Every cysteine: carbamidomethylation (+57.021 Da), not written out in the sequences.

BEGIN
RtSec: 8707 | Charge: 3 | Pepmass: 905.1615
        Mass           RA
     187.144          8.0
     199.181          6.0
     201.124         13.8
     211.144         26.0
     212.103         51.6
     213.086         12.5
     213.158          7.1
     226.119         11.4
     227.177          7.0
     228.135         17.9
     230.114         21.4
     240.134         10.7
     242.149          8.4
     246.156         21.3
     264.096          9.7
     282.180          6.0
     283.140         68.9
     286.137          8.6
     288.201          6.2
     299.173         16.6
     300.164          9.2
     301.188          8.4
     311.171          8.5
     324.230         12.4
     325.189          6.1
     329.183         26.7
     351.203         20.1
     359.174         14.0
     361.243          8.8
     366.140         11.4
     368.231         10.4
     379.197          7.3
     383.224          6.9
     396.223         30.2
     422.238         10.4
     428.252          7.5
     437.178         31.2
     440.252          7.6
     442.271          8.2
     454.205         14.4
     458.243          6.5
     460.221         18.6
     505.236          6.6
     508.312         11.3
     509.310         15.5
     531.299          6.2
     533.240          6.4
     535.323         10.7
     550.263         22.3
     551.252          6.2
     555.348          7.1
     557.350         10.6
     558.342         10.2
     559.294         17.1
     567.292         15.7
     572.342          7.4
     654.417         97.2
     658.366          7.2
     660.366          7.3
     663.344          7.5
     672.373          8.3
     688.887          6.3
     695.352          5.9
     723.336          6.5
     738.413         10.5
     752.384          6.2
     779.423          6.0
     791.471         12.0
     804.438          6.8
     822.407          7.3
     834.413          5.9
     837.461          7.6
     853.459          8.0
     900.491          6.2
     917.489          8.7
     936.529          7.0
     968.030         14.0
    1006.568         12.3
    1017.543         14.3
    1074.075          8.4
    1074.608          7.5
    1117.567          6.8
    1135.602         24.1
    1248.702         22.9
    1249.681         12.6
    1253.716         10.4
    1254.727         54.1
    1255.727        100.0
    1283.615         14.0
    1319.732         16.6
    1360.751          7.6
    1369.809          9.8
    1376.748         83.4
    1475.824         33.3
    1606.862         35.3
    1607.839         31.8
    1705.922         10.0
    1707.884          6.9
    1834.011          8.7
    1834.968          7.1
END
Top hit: GNPNALIVTGAVMVGAIETNHPPVTLK (confidence 0.99)
Mods: none
Formula: C120H201N33O36S
Precursor error: -0.2 ppm
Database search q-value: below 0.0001
Measured neutral mass: 2712.463 Da
Fragment annotation: 361.243 [y3]; 654.417 [y6]; 791.471 [y7]; 1006.568 [y9]; 1135.602 [y10]; 1248.702 [y11]; 1319.732 [y12]; 660.366 [y12++]; 1376.748 [y13]; 688.887 [y13++]; 1475.824 [y14]; 738.413 [y14++]; 1606.862 [y15]; 1705.922 [y16]; 853.459 [y16++]; 1834.011 [y18]; 917.489 [y18++]; 968.030 [y19++]; 1017.543 [y20++]; 454.205 [b5]; 567.292 [b6]; 1707.884 [b18]; 559.294 [y10-H2O++]; 366.140 [b4-NH3]; 437.178 [b5-NH3]; 550.263 [b6-NH3]; 663.344 [b7-NH3]; 212.103 [internal-TGA-H2O]; 228.135 [internal-GAV]; 230.114 [internal-TGA]; 242.149 [internal-GAI]; 283.140 [internal-PNA]; 299.173 [internal-NAL]; 329.183 [internal-VTGA]; 359.174 [internal-GAVM]; 396.223 [internal-PNAL]; 508.312 [internal-PPVTL]; 509.310 [internal-PNALI]

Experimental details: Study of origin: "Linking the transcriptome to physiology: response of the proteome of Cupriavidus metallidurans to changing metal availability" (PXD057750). Origin (species): Cupriavidus metallidurans CH34. Sample conditions: medium: Tris-buffered mineral salt medium with sodium gluconate. Protease for the digest: trypsin. MS/MS on Orbitrap Exploris 480, fragmentation by HCD.